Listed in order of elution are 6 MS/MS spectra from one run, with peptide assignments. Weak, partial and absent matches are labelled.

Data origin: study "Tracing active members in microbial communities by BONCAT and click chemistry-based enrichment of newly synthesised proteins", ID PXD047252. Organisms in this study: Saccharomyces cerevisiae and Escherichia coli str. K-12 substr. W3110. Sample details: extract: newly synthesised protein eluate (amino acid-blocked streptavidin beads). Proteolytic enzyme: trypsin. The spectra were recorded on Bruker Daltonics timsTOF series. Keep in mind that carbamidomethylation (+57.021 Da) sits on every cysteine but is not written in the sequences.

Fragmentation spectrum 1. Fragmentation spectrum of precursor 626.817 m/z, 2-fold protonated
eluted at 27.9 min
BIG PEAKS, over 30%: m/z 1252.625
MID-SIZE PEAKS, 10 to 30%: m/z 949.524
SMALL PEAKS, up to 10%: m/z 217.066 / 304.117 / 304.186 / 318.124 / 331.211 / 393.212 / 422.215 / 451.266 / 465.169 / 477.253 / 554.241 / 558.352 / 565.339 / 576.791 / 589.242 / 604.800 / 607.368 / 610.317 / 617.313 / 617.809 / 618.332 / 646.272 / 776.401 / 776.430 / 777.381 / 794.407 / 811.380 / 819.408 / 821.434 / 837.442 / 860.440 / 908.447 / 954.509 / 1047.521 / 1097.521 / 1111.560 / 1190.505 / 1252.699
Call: TSDLNDLYRR
ID confidence: 40%
Observed mass: 1251.619 Da
Peak assignments: 607.368 y_4 | 949.524 y_7 | 304.117 b_3 | 646.272 b_6 | 477.253 y_3-NH3 | 819.408 y_6-NH3 | 1047.521 y_8-NH3 | 617.809 p-H2O++ | 1252.625 p

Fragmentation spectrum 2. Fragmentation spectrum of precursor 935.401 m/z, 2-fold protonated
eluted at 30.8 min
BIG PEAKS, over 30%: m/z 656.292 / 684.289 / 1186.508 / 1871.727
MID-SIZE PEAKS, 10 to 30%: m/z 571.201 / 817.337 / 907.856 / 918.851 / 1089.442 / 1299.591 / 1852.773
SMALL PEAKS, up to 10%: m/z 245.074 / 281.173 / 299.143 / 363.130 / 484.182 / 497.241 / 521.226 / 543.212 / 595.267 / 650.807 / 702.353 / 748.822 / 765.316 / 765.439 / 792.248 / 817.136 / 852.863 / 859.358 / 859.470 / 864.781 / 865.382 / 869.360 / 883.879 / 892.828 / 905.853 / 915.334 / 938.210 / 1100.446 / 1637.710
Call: YYDELPTEGNEHGQAF
ID confidence: 90%
Modifications: none
Explained intensity: 48%
Cleavages seen: 6 of 15
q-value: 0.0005
Observed mass: 1868.787 Da
Stretches of unproven order: Y1-E4, T7-E8, G9-Q14
Peak assignments: 859.358 y_8 | 1089.442 y_10 | 1186.508 y_11 | 1299.591 y_12 | 571.201 b_4 | 684.289 b_5 | 817.337 b_14++ | 852.863 b_15++ | 299.143 a_2 | 656.292 a_5 | 245.074 DE internal

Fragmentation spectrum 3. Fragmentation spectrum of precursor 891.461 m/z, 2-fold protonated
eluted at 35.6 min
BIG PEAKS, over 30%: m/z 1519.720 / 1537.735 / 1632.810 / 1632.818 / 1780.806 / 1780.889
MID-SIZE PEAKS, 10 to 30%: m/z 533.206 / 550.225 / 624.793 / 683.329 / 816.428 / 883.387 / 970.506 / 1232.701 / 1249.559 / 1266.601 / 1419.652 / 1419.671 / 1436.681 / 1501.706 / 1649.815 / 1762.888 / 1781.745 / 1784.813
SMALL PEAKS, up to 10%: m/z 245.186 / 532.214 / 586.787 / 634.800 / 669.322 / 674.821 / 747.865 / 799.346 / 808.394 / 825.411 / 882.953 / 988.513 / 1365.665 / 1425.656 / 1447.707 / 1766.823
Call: ANYSNPPAHGASVVATIL
ID confidence: 90%
Modifications: none
Explained intensity: 44%
Cleavages seen: 5 of 17
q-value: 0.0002
Protein's organism: Escherichia coli
Observed mass: 1780.907 Da
Stretches of unproven order: A1-N5, P6-V13
Peak assignments: 245.186 y_2 | 1232.701 y_13 | 550.225 b_5 | 1266.601 b_13 | 1365.665 b_14 | 683.329 b_14++ | 1436.681 b_15 | 1537.735 b_16 | 532.214 b_5-H2O | 533.206 b_5-NH3 | 1249.559 b_13-NH3 | 624.793 b_13-H2O++ | 674.821 b_14-NH3++ | 1419.671 b_15-NH3 | 1519.720 b_16-H2O | 1632.810 b_17-H2O | 882.953 p-NH3++

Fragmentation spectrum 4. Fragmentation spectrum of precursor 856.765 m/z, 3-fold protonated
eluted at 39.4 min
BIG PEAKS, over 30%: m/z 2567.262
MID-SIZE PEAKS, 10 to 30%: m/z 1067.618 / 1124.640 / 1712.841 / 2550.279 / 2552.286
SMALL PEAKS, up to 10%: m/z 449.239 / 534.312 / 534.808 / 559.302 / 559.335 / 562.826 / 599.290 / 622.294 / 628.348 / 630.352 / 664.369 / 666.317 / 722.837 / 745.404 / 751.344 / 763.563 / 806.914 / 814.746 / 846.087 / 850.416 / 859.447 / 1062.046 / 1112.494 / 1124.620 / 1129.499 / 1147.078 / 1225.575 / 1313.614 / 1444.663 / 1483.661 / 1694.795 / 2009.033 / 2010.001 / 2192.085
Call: QFGNPAERNDIAMGPLINAAALER
ID confidence: 90%
Modifications: none
Explained intensity: 33%
Cleavages seen: 7 of 23
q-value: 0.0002
Protein's organism: Escherichia coli
Observed mass: 2567.273 Da
Stretches of unproven order: Q1-F2, G3-D10, I11-A12, P15-N18, A20-R24
Peak assignments: 630.352 y_6 | 1067.618 y_10 | 534.312 y_10++ | 1124.640 y_11 | 562.826 y_11++ | 628.348 y_12++ | 1147.078 y_22++ | 1129.499 b_10 | 1313.614 b_12 | 1444.663 b_13 | 722.837 b_13++ | 751.344 b_14++ | 2010.001 b_19 | 1112.494 b_10-NH3 | 1225.575 b_11-NH3 | 1483.661 b_14-H2O | 1694.795 b_16-NH3

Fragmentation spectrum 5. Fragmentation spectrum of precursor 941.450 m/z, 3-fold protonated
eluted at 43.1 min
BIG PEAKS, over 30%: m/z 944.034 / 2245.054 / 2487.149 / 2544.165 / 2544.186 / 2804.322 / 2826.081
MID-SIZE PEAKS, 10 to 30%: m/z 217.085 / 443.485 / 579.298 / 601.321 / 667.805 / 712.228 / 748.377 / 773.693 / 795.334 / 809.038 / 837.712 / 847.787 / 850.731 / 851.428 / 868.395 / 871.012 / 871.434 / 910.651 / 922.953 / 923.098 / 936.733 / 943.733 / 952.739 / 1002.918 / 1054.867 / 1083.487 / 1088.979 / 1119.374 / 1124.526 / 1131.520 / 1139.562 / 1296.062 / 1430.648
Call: none found
Observed mass: 2821.328 Da

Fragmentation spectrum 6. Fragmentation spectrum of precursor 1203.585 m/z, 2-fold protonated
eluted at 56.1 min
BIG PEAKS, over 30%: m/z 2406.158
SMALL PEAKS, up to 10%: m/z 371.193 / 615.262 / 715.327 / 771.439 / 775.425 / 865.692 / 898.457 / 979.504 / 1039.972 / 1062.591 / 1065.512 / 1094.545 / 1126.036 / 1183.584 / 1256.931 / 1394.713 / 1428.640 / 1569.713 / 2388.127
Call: VGDEVDVALDAVEDGFGETLLSR
ID confidence: 90%
Modifications: none
Explained intensity: 83%
Cleavages seen: 6 of 22
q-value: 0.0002
Protein's organism: Escherichia coli
Observed mass: 2405.155 Da
Stretches of unproven order: V1-D6, V7-L9, D10-V12, G15-F16, G17-R23
Peak assignments: 775.425 y_7 | 979.504 y_9 | 1094.545 y_10 | 615.262 b_6 | 898.457 b_9 | 1183.584 b_12 | 2406.158 p